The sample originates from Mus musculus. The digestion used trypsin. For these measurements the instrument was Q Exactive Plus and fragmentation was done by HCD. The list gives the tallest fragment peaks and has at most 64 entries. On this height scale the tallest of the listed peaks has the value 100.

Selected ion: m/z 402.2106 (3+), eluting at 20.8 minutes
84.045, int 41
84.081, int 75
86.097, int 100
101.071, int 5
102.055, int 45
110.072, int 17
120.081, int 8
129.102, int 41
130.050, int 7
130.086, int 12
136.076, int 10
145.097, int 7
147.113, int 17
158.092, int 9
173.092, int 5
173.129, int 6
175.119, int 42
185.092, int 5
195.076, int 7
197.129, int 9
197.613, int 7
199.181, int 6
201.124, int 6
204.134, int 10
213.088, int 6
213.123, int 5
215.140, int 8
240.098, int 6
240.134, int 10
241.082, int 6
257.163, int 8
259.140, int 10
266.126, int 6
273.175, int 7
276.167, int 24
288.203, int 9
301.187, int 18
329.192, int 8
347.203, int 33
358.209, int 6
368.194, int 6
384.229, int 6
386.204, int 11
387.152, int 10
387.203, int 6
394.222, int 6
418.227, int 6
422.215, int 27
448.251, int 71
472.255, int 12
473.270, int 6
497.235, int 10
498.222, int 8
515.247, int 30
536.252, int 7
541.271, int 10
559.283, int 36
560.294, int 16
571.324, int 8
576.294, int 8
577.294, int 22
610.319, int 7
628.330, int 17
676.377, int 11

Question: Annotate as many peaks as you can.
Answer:
| m/z | ion |
|---|---|
| 86.10 | L/I immonium |
| 84.08 | K-NH3 immonium |
| 448.25 | y4 |
| 102.06 | E immonium |
| 175.12 | y1 |
| 84.05 | E-H2O immonium |
| 559.28 | y5-H2O |
| 347.20 | y3 |
| 515.25 | b4 |
| 276.17 | y2 |
| 577.29 | y5 |
| 628.33 | b5 |
| 386.20 | b3 |
| 497.24 | b4-H2O |
| 387.15 | int(QEE) |
| 240.13 | b2-NH3 |
| 259.14 | y2-NH3 |
| 158.09 | y1-NH3 |
| 498.22 | b4-NH3 |
| 120.08 | b2-H2O 2+ |
| 329.19 | y3-H2O |
| 257.16 | b2 |
| 145.10 | int(TA-CO) |
| 610.32 | b5-H2O |
| 358.21 | a3 |
| 368.19 | b3-H2O |
| 173.09 | int(TA) |
| 101.07 | Q immonium |
| 185.09 | b3-NH3 2+ |

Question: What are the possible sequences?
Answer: KQEELETATR - very high